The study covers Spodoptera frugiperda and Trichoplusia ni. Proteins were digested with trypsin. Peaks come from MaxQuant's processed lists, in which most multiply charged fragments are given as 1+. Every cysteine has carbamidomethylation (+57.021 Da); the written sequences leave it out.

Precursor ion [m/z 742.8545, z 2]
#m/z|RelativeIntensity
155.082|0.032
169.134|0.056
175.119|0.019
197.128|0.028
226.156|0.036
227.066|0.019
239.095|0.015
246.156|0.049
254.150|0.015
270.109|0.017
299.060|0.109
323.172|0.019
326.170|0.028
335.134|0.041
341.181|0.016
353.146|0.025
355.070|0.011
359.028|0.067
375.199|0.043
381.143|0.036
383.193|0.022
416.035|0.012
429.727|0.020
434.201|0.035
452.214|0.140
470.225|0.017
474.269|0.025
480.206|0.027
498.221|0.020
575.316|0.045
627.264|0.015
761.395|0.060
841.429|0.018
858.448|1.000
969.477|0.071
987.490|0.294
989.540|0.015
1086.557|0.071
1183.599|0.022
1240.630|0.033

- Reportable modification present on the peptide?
  The answer is no.

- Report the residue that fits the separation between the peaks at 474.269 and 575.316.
  They sit 101.047 apart, and that matches threonine (T) (residue mass 101.048).

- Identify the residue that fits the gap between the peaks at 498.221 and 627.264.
  A difference of 129.043 is observed; it matches glutamate (E), residue mass 129.043.

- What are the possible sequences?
  EDGPVEPWTVEAR
Confidence: 0.99
Close rivals: none found

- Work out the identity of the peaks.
  175.119 y1; 246.156 y2; 375.199 y3; 474.269 y4; 575.316 y5; 761.395 y6; 858.448 y7; 429.727 y7²⁺; 987.490 y8; 1086.557 y9; 1240.630 y11; 498.221 b5; 627.264 b6; 841.429 y7-NH3; 969.477 y8-H2O; 227.066 b2-H2O; 381.143 b4-H2O; 480.206 b5-H2O; 470.225 a5; 155.082 GP internal; 169.134 PV-CO internal; 197.128 PV internal; 254.150 GPV internal; 270.109 DGP internal; 326.170 PVE internal; 383.193 GPVE internal